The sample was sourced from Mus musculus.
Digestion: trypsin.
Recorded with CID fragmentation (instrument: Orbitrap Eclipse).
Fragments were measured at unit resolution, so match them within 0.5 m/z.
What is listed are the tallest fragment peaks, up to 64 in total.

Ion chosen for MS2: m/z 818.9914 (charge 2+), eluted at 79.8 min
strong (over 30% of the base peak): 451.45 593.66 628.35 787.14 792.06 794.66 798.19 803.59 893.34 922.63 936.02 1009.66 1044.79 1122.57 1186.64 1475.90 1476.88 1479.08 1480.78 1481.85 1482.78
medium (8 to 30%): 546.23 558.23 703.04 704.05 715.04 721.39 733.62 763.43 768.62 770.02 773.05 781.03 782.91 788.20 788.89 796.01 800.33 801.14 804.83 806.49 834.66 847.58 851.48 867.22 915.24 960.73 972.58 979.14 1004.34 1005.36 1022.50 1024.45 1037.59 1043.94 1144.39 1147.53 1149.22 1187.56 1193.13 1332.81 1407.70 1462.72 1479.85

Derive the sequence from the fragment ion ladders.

Taking the precursor at m/z 818.9914 with its charge of 2+, we get a neutral mass of 1635.968 Da.

y ladder from the C-terminus, baseline water + proton = 19.018:
y1 451.45: +432.43 = K(+304.21)
y3 593.66: +142.21 = possibly A + A
y5 851.48: +257.82 = possibly E + E
y6 922.63: +71.15 = A
y7 1009.66: +87.03 = S
y8 1122.57: +112.91 = L/I
MH+ exceeds the last y ion by 514.41, corresponding to a gap (could be L/I + P, after taking off the terminal +304.21, in either order)

The b series is read from the N-terminus and starts from a proton (1.007):
b? 628.35: +627.34 = a gap (could be C(+57.02) + Y, or H + W, after taking off the terminal +304.21, in either order)
b? 1044.79: +416.44 = a stretch that the mass alone does not identify
b? 1186.64: +141.85 = possibly A + A
What is left from the last b ion to MH+ less water: 432.32 = K(+304.21)

Reading, N- to C-terminus: [gap 514.41]LSA[gap 257.82][gap 141.85]K(+304.21) (unresolved stretches are given as masses). L stands for leucine or isoleucine, which have the same mass.

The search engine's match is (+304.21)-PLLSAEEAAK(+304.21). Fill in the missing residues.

Gap 514.41 -> (+304.21)-PL (514.344)
Gap 257.82 -> EE (258.085)
Gap 141.85 -> AA (142.074)
Peptide mass: 1635.969 Da (calculated).

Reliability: 99%
Peak assignments:
451.45: y1+
593.66: y3+
628.35: b3+
768.62: b5-H2O+
851.48: y5+
922.63: y6+
1009.66: y7+
1044.79: b7+
1122.57: y8+
1186.64: b9+
1187.56: b9+ isotope